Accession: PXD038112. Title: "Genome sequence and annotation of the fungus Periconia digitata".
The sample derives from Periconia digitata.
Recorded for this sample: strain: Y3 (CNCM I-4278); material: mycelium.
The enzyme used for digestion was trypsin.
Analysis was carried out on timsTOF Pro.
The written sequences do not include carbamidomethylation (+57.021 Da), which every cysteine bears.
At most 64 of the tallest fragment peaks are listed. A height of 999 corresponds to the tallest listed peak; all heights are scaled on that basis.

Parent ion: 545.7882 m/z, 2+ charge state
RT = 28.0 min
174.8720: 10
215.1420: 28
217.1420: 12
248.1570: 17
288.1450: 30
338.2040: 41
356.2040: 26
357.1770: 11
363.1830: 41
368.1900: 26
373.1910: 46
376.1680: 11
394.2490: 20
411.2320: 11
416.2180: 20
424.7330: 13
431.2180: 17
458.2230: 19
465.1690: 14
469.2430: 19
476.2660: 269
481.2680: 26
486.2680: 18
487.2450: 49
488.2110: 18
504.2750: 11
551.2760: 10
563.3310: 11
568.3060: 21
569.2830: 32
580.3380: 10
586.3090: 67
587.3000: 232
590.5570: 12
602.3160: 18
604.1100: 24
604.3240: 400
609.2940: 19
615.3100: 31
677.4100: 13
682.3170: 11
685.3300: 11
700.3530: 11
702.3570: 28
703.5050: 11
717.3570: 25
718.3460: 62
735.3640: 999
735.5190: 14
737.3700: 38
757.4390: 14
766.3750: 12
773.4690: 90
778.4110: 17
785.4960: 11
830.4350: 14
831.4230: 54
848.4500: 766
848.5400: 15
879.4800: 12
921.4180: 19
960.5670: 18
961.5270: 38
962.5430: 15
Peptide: ELLMQIDTK, confident, 99%
Calculated mass: 1089.5740 Da | Share of listed intensity explained: 78% | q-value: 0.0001 | Protein: EF-hand domain-containing protein (PDIGIT_LOCUS15323, A0A9W4UTV9) | Residues: 561-569 | Taxon: Periconia digitata
Identified fragments:
| m/z | ion |
|---|---|
| 248.1570 | y2 |
| 338.2040 | b3-H2O |
| 363.1830 | y3 |
| 368.1900 | y6^2+ |
| 416.2180 | y7-NH3^2+ |
| 458.2230 | internal-QIDT |
| 469.2430 | b4-H2O |
| 476.2660 | y4 |
| 481.2680 | y8^2+ |
| 486.2680 | internal-LLMQ |
| 488.2110 | internal-MQID |
| 586.3090 | y5-H2O |
| 587.3000 | y5-NH3 |
| 604.3240 | y5 |
| 615.3100 | b5 |
| 717.3570 | y6-H2O |
| 735.3640 | y6 |
| 830.4350 | y7-H2O |
| 831.4230 | y7-NH3 |
| 848.4500 | y7 |
| 961.5270 | y8 |